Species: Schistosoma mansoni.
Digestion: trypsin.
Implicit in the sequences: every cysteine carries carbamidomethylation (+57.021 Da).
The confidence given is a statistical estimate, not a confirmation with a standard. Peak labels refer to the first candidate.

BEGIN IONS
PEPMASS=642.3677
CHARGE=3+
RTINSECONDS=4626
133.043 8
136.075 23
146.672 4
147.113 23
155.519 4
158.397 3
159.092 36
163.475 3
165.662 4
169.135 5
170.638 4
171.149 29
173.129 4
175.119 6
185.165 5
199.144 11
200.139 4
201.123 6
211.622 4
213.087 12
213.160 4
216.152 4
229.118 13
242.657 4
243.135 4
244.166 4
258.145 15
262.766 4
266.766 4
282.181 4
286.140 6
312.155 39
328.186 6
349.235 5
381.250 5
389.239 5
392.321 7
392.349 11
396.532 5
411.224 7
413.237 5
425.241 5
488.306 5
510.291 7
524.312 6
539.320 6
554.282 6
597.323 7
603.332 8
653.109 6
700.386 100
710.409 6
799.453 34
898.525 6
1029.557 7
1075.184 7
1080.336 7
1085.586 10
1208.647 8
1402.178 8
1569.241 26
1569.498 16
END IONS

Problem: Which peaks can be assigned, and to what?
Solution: 700.386 y6, 312.155 int VPD, 799.453 y7, 171.149 a2, 147.113 y1, 258.145 y2-H2O, 229.118 int VE, 213.087 int PD, 199.144 b2, 603.332 y5, 411.224 int VVPD, 597.323 b6-H2O, 510.291 b5-H2O, 554.282 int PDVIE, 328.186 b3, 898.525 y8, 710.409 b7-H2O, 286.140 int DAV, 201.123 int SL, 389.239 y3, 488.306 y4, 425.241 int PDVI, 185.165 int VI-CO, 413.237 int LIDA, 243.135 int IE, 173.129 int SL-CO, 213.160 int VI

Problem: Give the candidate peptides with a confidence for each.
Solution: {"VVESLSLIDAVVPDVIEK": "near certain, 99%"}

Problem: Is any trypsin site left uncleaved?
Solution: No site was missed.

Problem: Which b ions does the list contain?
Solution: b2 and b3.